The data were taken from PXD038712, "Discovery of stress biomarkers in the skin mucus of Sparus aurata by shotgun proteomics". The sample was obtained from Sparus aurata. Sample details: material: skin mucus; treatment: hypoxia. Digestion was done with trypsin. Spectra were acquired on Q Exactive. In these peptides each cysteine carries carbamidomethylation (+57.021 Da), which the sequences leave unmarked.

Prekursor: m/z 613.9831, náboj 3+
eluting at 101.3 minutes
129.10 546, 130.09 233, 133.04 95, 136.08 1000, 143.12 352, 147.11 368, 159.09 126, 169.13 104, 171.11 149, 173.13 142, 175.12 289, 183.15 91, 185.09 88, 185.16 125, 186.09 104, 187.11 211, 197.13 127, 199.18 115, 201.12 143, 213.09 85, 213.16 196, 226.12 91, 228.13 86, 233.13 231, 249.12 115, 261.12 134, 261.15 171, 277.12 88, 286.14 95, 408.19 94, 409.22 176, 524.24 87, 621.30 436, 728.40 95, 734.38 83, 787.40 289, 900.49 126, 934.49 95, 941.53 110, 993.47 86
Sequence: GLLQNDHQSLLPDYAR
Reliability: 99%
Chemical formula: C80H126N24O26
Matched intensity: 37%
Backbone bonds with an ion: 8 of 15
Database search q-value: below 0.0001
From protein: Si:ch211-76l23.4 (A0A671X6P1)
Measured neutral mass: 1838.927 Da
Peak assignments: {"y(1)+": 175.12, "y(3)+": 409.22, "y(4)+": 524.24, "y(5)+": 621.30, "y(6)+": 734.38, "y(8)+": 934.49, "b(2)+": 171.11, "b(9)+": 993.47, "a(2)+": 143.12, "immonium Y": 136.08}